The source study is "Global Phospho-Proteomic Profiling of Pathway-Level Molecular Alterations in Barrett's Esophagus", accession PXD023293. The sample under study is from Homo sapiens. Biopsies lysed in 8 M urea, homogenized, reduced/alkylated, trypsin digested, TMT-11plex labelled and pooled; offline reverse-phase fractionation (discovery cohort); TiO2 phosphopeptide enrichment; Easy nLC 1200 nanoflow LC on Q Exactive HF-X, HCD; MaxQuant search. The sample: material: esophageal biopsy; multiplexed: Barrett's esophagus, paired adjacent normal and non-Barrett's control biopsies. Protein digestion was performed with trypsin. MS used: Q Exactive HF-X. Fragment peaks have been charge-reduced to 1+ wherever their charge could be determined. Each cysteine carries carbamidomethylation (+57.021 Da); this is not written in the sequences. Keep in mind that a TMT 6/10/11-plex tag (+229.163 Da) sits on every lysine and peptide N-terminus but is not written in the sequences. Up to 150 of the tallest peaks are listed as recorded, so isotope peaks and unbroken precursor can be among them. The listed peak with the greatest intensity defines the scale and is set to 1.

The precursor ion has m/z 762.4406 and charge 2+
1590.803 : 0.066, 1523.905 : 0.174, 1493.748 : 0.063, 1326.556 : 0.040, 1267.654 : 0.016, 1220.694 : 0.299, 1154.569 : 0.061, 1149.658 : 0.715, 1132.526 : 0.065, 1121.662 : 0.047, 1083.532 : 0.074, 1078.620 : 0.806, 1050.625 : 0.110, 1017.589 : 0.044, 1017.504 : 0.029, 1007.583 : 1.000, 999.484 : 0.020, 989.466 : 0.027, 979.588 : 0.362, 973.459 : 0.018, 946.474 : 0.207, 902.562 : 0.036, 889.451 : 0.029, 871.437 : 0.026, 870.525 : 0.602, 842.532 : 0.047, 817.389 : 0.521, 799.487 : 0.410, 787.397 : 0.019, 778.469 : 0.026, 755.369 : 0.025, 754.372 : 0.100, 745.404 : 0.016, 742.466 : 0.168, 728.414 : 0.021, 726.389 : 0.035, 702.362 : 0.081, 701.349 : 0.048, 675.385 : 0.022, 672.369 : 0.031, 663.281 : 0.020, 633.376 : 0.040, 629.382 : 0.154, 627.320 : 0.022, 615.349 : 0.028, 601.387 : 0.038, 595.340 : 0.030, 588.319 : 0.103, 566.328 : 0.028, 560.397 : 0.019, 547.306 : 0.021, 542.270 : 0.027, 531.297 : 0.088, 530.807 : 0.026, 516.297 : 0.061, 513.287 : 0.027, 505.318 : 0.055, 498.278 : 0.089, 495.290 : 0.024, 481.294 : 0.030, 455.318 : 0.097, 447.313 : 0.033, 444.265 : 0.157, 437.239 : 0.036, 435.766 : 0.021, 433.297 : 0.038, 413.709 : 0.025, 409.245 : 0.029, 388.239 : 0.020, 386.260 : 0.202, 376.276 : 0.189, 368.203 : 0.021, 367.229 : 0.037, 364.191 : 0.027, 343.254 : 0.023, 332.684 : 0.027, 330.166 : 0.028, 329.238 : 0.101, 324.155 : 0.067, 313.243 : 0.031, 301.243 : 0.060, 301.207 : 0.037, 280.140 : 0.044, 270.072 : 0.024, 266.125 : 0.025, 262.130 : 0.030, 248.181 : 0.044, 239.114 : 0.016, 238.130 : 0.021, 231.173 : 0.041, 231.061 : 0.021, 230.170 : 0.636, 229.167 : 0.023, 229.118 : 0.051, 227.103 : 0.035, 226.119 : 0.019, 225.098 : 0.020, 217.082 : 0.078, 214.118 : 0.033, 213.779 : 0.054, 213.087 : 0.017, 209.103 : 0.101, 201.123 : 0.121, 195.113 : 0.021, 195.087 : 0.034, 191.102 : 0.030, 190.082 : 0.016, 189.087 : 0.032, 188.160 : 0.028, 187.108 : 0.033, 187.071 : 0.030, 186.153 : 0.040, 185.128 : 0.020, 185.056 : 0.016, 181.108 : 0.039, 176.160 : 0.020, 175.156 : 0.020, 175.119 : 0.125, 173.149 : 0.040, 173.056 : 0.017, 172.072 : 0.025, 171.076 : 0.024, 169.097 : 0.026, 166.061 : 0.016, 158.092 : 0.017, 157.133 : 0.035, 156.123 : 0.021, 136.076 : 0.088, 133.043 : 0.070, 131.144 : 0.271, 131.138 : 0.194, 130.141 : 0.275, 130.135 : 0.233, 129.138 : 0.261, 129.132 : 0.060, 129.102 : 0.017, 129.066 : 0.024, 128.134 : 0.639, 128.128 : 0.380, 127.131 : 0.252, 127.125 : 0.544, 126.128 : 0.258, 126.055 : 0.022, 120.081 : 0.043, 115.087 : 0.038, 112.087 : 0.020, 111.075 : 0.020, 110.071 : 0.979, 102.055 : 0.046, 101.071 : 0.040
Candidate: ASAGLLGAHAAAITA
Est. probability: 0.99
Monoisotopic mass: 1522.8670 Da; Explained intensity: 66%; Cleavages seen: 12 of 14; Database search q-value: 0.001; Termini: one end was not made by the enzyme; Order taken from the database: A3-G4, T14-A15
Labelled peaks:
m/z 1007.583: b9
m/z 110.071: imm. H
m/z 1078.620: b10
m/z 1149.658: b11
m/z 128.134: tag reporter
m/z 230.170: intact tag
m/z 870.525: b8
m/z 127.125: tag reporter
m/z 799.487: b7
m/z 128.128: tag reporter
m/z 979.588: a9
m/z 1220.694: b12
m/z 130.141: tag reporter
m/z 131.144: tag reporter
m/z 129.138: tag reporter
m/z 126.128: tag reporter
m/z 127.131: tag reporter
m/z 130.135: tag reporter
m/z 131.138: tag reporter
m/z 742.466: b6
m/z 629.382: b5
m/z 1050.625: a10
m/z 209.103: AH internal
m/z 516.297: b4
m/z 129.132: tag reporter
m/z 1121.662: a11
m/z 842.532: a8
m/z 280.140: AHA internal
m/z 231.173: intact tag M+1
m/z 101.071: AG-CO internal
m/z 181.108: AH-CO internal
m/z 601.387: a5
m/z 301.207: b1
m/z 157.133: AI-CO internal
m/z 214.118: AAA internal
m/z 191.102: y2
m/z 566.328: b11-H2O++
m/z 530.807: b10-H2O++
m/z 266.125: GAH internal
m/z 129.066: AG internal
m/z 495.290: b9-H2O++
m/z 111.075: imm. H M+1
m/z 388.239: b2
m/z 185.128: AI internal